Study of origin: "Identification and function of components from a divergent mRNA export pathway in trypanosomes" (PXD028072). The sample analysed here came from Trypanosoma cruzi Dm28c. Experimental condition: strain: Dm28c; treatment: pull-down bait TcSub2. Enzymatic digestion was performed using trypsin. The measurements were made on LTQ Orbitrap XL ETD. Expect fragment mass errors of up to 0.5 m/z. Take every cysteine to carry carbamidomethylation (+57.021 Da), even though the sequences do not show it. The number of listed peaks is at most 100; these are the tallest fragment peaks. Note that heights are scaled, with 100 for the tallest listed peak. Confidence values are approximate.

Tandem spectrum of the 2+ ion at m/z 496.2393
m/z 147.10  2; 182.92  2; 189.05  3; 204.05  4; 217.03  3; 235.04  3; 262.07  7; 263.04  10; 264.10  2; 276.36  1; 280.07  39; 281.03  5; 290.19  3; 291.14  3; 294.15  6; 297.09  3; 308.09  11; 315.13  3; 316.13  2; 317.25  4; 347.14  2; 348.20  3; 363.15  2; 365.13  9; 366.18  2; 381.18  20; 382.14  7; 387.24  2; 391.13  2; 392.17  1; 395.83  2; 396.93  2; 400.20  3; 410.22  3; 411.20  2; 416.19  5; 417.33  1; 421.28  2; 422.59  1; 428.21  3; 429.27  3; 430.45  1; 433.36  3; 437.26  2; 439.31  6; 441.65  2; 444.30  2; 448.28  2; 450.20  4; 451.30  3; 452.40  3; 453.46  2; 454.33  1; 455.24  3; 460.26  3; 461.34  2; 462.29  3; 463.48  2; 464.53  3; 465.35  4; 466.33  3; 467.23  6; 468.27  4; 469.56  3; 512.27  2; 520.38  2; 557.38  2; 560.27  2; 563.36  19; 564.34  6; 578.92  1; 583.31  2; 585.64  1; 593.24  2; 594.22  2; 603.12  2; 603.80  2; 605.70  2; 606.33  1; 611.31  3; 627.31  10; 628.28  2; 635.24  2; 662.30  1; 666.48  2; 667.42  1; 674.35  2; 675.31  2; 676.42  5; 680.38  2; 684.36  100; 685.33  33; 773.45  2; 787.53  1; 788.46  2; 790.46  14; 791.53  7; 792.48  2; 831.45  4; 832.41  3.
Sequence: CFGFVSFK
Estimated probability: 0.99
Mass error: +0.7 ppm | Matched intensity: 50% | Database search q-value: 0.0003 | Source protein: Polyadenylate-binding protein (TCDM_00069, V5DUJ1) | Position in protein: 330-337 | Precursor neutral mass: 990.464 Da
Assigned peaks: a2 at 280.07 | y2 at 294.15 | b2 at 308.09 | b3 at 365.13 | b3 13C at 366.18 | y3 at 381.18 | y3 13C at 382.14 | y4-H2O at 462.29 | b4 at 512.27 | b5-H2O at 593.24 | b5 at 611.31 | y5 at 627.31 | y5 13C at 628.28 | y6 at 684.36 | y6 13C at 685.33 | y7 at 831.45